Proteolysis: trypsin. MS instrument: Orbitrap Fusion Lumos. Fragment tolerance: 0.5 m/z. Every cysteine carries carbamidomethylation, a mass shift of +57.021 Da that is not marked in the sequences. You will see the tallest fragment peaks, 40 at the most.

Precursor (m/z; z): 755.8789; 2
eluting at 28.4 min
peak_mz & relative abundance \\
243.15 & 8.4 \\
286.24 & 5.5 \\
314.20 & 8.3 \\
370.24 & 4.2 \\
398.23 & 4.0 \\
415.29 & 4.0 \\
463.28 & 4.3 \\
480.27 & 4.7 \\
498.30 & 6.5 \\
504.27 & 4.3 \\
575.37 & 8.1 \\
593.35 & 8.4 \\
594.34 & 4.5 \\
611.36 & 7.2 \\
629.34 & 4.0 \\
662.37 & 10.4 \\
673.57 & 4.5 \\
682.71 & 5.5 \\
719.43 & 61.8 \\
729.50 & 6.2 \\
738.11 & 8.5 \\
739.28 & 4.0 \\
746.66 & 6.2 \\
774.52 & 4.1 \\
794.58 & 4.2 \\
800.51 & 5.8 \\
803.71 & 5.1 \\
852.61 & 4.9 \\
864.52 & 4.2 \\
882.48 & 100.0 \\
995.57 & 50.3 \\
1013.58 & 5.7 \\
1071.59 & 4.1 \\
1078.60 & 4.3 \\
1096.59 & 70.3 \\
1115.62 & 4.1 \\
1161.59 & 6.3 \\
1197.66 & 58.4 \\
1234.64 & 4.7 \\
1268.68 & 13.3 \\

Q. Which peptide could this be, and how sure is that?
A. GANATTLYGSAEISR (prob. 99%)

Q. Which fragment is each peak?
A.
  504.27 y4
  575.37 y5
  662.37 y6
  719.43 y7
  882.48 y8
  995.57 y9
  1096.59 y10
  1197.66 y11
  1268.68 y12
  243.15 b3
  314.20 b4
  415.29 b5
  629.34 b7
  864.52 y8-18
  1078.60 y10-18
  398.23 b5-17
  611.36 b7-18
  774.52 b8-18
  286.24 a4